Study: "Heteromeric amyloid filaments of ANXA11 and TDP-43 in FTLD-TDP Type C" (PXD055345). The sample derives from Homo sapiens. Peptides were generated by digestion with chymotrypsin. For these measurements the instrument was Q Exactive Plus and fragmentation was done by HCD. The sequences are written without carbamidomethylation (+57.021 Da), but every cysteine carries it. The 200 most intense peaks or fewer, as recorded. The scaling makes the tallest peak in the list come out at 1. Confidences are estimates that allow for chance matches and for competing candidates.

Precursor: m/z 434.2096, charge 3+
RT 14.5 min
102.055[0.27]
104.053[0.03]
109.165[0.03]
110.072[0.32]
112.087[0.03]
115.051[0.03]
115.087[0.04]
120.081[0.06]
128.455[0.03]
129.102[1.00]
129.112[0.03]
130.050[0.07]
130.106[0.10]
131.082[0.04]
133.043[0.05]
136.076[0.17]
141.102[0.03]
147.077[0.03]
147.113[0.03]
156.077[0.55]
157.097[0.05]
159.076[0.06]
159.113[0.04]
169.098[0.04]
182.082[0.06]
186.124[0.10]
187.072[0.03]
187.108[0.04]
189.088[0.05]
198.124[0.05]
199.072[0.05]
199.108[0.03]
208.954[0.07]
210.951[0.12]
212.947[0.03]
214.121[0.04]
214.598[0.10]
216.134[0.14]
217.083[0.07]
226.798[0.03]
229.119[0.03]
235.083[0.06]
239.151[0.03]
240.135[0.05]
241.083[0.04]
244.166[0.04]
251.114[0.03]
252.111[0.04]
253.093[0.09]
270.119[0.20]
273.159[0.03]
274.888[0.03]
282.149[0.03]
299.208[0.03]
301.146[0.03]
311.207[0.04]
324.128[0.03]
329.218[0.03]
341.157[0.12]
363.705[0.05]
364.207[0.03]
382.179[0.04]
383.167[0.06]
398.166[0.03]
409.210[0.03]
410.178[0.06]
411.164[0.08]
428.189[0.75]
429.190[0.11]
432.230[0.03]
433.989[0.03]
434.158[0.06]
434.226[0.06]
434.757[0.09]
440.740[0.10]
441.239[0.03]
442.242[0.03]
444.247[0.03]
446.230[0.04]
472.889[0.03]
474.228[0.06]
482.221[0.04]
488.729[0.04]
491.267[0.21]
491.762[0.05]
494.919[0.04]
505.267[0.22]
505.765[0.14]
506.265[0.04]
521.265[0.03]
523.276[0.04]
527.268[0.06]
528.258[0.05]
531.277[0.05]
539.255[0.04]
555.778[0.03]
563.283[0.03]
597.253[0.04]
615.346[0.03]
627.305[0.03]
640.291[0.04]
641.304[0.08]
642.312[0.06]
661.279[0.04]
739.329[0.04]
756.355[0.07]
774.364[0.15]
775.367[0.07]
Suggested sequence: SKIDSEGGVSANH [firm]
Modified residues: none; Elemental formula: C52H85N17O22; Share of listed intensity explained: 41%; From protein: Peroxisomal multifunctional enzyme type 2 (HSD17B4, P51659); Location: 300-312; Species: Homo sapiens; Neutral mass: 1299.607 Da; Termini: one end was not made by the enzyme; Residues the ladder does not order: S1-K2
Ion assignments: y1 156.077 | y2 270.119 | y3 341.157 | y4 428.189 | y4^2 214.598 | y7 641.304 | b2 216.134 | b3 329.218 | b4 444.247 | b5 531.277 | b8 774.364 | y2-18 252.111 | y2-17 253.093 | y3-17 324.128 | y4-18 410.178 | y4-17 411.164 | b2-18 198.124 | b2-17 199.108 | b3-18 311.207 | b8-18 756.355 | int(GGV) 214.121 | Imm-E 102.055 | Imm-H 110.072 | y4 13C 429.190 | y7 13C 642.312 | b8 13C 775.367